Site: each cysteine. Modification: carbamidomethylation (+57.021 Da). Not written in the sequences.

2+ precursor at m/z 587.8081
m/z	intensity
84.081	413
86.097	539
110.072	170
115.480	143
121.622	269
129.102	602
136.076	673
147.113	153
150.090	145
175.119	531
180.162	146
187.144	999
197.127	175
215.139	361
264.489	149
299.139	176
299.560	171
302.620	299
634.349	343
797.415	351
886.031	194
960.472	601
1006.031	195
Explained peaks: 86.097 -> L/I immonium; 136.076 -> Y immonium; 175.119 -> y1; 187.144 -> a2; 197.127 -> b2-H2O; 215.139 -> b2; 634.349 -> y6; 797.415 -> y7; 960.472 -> y8
Proposed sequence: TIYYTSSLAR (confidence 0.90)
Modifications: none
Chemical formula: C53H83N13O17
Matched intensity: 59%
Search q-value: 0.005
Protein match: SAM-dependent MTase RsmB/NOP-type domain-containing protein (ASPBRDRAFT_120071, A0A1L9URL2)
Location: 645-654
Protein's organism: Aspergillus brasiliensis
Measured neutral mass: 1173.602 Da

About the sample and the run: The sample was sourced from Aspergillus brasiliensis CBS 101740. Shotgun proteomics compared Aspergillus brasiliensis conidia exposed to a high-fluence pulsed-light treatment (xenon lamp) with untreated conidia, to assess molecular alterations such as oxidative damage. Four biological replicates per condition, label-free. Proteins were digested with trypsin. These spectra were measured on Q Exactive HF.